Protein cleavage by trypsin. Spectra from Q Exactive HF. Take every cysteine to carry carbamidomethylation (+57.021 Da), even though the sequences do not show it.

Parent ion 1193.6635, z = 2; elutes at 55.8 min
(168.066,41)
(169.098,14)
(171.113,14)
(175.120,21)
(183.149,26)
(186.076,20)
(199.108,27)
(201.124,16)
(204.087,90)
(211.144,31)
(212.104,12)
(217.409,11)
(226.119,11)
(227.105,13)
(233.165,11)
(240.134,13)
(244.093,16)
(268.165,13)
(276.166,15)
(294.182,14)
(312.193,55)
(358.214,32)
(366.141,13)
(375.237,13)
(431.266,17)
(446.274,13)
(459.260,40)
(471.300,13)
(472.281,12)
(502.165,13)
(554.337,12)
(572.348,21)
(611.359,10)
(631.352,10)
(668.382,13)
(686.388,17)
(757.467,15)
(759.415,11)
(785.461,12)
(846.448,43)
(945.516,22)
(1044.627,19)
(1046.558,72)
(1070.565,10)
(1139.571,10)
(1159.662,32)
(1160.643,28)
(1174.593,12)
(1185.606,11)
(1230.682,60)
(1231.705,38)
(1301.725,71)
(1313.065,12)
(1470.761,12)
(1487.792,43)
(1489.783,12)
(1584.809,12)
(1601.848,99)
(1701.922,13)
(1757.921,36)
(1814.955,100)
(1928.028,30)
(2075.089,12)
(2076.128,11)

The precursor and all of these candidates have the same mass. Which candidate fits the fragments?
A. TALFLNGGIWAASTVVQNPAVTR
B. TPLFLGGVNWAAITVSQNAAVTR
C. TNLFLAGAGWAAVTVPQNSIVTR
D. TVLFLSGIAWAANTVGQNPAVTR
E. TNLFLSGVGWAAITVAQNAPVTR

Candidate B.

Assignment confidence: 99%
Marked peaks: 171.113 a2+ | 175.120 y1+ | 183.149 int(PL-CO) | 199.108 b2+ | 201.124 int(TV) | 211.144 int(PL) | 276.166 y2+ | 294.182 b3-H2O+ | 312.193 b3+ | 358.214 y3-NH3+ | 375.237 y3+ | 431.266 a4+ | 446.274 y4+ | 459.260 b4+ | 471.300 int(PLFL) | 554.337 b5-H2O+ | 572.348 b5+ | 611.359 b6-H2O+ | 631.352 y6+ | 668.382 b7-H2O+ | 686.388 b7+ | 757.467 a8+ | 759.415 y7+ | 785.461 b8+ | 846.448 y8+ | 945.516 y9+ | 1046.558 y10+ | 1159.662 y11+ | 1230.682 y12+ | 1301.725 y13+ | 1470.761 y14-NH3+ | 1487.792 y14+ | 1584.809 y15-NH3+ | 1601.848 y15+ | 1757.921 y17+ | 1814.955 y18+ | 1928.028 y19+ | 2075.089 y20+